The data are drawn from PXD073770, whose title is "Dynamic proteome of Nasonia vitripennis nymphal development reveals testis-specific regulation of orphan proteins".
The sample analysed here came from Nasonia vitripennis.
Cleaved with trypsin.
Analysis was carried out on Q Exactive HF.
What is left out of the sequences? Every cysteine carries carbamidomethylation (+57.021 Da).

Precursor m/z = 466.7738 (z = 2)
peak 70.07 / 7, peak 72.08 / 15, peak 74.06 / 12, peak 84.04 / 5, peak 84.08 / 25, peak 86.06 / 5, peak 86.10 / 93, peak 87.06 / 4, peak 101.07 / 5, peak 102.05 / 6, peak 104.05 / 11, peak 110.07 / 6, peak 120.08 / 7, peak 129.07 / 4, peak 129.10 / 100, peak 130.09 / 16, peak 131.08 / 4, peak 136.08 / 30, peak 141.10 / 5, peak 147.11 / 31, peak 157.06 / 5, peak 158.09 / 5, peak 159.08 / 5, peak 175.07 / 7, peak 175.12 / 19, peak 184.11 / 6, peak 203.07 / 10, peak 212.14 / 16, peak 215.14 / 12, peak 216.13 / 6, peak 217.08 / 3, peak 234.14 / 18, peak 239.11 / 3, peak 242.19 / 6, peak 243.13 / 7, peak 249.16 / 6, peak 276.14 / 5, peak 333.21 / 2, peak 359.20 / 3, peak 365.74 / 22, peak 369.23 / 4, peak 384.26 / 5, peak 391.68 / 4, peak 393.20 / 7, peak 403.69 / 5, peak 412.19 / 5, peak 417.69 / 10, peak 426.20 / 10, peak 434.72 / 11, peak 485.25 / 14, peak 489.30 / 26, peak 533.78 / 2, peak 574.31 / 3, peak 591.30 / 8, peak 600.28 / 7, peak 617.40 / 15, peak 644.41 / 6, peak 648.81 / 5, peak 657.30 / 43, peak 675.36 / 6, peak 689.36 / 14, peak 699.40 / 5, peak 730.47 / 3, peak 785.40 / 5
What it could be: {"SDLKGVVSK": 0.99}
Molecular formula: C40H73N11O14 | Precursor mass error: -0.9 ppm | Cleavages seen: 6 of 8 | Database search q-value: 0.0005 | Protein match: Small ribosomal subunit protein eS1 (100115751, A0A7M7LJ09) | Taxon: Nasonia vitripennis
Peak identities:
147.11,y1+ +K
234.14,y2+ +S
333.21,y3+ +V
489.30,y5+ +GV
617.40,y6+ +K
730.47,y7+ +L
365.74,y7++
203.07,b2+ +SD
699.40,b7+
129.10,y1-H2O+
130.09,y1-NH3+
216.13,y2-H2O+
175.07,a2+
384.26,internal-KGVV
72.08,Imm-V
84.08,Imm-K-NH3
86.10,Imm-L/I
Looks chimeric with: M[Oxidation]KGDYFR, charge 2, m/z 466.72; its peaks: y1+ 175.12, b2+ 276.14, y3+ 485.25, y4+ 600.28, y5+ 657.30, y6+ 785.40